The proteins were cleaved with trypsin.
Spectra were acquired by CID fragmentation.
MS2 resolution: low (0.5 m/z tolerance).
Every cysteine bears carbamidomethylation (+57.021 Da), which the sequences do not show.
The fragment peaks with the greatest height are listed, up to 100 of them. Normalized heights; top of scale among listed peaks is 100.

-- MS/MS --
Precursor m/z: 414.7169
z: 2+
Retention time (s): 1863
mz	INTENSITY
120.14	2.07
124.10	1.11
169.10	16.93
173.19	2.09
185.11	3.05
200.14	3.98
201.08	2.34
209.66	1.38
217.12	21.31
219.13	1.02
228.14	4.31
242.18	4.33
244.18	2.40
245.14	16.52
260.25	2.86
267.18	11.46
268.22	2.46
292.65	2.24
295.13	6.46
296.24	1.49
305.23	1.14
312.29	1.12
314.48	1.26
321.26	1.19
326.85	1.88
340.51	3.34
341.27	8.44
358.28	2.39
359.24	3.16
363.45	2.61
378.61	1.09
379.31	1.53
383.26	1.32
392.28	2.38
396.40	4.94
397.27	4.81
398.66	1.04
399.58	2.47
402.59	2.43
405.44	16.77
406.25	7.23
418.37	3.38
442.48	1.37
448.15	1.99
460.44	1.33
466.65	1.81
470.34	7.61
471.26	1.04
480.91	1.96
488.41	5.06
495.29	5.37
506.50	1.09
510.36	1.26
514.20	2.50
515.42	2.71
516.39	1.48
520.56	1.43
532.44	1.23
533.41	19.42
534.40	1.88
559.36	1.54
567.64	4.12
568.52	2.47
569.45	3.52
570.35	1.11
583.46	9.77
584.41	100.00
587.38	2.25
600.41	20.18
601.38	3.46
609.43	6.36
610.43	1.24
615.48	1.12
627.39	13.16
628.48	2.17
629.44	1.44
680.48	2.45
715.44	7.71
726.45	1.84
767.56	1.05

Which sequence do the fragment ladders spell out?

The precursor m/z of 414.7169 at charge 2+ translates to a neutral mass of 827.419 Da.

Take water plus a proton (19.018) as the start and read the y series from the C-terminus:
y? 185.11: +166.09 = a gap, not read here
y? 242.18: +57.07 = G
y? 584.41: +342.23 = a gap that may be R + W (this step gives no order)
y? 715.44: +131.03 = M
From the last y ion up to MH+: 112.99 = L/I

b-ion series, N-terminus onward, starting at 1.007 (a proton):
b2 245.14: +244.13 = a gap that may be D + E, or F + P, or L/I + M, or M(+15.99) + P (this step gives no order)
b3 359.24: +114.10 = N
b4 488.41: +129.17 = E
b5 587.38: +98.97 = V
MH+ minus water minus the last b ion: 223.04 = a gap, not read here

What the steps support is LMNEVG[166.09]; they leave the rest open. Read L as L or I.

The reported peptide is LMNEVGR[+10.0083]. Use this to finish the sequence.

- R[+10.0083]: calculated 166.109, observed 166.09
Its calculated mass is 827.420 Da, and the precursor gives 827.419.

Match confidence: very strong, 99%
Ion assignments: 584.41 = y5, 217.12 = a2, 245.14 = b2, 627.39 = b6-NH3, 341.27 = y3 or b3-H2O, 715.44 = y6, 488.41 = b4, 242.18 = y2, 359.24 = b3, 185.11 = y1, 358.28 = y6^2, 587.38 = b5, 628.48 = b6-NH3 isotope